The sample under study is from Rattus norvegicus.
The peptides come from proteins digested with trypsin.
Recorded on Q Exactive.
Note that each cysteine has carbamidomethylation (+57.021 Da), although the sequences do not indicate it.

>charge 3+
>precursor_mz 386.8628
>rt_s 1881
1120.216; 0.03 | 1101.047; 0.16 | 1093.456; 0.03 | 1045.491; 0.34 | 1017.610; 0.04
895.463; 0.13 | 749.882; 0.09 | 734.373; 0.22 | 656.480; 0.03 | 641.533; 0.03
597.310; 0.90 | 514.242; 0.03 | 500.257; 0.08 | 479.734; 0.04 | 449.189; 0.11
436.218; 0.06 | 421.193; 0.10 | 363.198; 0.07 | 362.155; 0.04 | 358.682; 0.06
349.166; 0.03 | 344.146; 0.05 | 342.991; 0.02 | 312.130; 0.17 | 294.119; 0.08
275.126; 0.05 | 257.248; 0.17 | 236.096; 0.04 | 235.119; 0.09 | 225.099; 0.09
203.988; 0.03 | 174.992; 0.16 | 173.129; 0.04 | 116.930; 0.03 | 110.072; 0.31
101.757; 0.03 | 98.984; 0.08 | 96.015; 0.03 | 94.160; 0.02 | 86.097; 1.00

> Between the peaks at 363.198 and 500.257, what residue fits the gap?
Observed 137.059, residue mass 137.059, matched to histidine (H).

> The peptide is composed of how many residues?
It contains 10 residues.

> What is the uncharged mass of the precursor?
Applying (m/z − 1.00728) × 3 yields 1157.567 Da.

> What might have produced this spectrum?
ISSHHPHTSR, probability 0.99

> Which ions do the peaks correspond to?
imm. L/I 86.097, imm. H 110.072, a2 173.129, internal SH 225.099, internal HP 235.119, internal HH 275.126, internal SSH-H2O 294.119, internal SSH 312.130, internal SHH-H2O 344.146, y9+++ 349.166, y6-H2O++ 358.682, internal SHH 362.155, y3 363.198, y7++ 436.218, internal SSHH 449.189, y8++ 479.734, y4 500.257, y9-H2O++ 514.242, y5 597.310, y6 734.373, y9 1045.491